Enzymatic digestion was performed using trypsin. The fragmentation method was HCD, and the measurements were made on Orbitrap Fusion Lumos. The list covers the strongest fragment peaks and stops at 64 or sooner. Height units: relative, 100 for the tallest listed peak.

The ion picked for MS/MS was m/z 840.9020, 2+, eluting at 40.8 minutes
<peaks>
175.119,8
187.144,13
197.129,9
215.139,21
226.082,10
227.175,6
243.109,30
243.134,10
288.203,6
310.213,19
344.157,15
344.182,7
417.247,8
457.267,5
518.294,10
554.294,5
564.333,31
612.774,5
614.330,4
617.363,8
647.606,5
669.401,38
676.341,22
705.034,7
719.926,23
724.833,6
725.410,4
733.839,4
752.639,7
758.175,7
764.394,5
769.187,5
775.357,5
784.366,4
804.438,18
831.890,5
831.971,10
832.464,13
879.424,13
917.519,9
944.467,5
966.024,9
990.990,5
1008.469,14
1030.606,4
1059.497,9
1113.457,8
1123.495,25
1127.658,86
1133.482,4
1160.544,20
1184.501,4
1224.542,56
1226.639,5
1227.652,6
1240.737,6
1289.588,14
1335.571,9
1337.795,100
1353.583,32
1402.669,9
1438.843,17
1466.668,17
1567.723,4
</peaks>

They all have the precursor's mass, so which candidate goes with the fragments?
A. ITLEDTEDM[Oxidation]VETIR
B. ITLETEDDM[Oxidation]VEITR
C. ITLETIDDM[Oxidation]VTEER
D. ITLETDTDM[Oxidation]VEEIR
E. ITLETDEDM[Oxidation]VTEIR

Choose E, ITLETDEDM[Oxidation]VTEIR.

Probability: 99%
Assigned peaks: {"175.119": "y1", "187.144": "a2", "197.129": "b2-H2O", "215.139": "b2", "288.203": "y2", "310.213": "b3-H2O", "344.182": "int TLE", "417.247": "y3", "457.267": "b4", "518.294": "y4", "612.774": "y10^2", "617.363": "y5", "724.833": "y12-H2O^2", "733.839": "y12^2", "764.394": "y6", "775.357": "y13-H2O^2", "784.366": "y13^2", "879.424": "y7", "944.467": "y8-CH4SO", "1008.469": "y8", "1059.497": "y9-CH4SO", "1123.495": "y9", "1160.544": "y10-CH4SO", "1224.542": "y10", "1289.588": "y11-CH4SO", "1335.571": "y11-H2O", "1353.583": "y11", "1402.669": "y12-CH4SO", "1466.668": "y12", "1567.723": "y13"}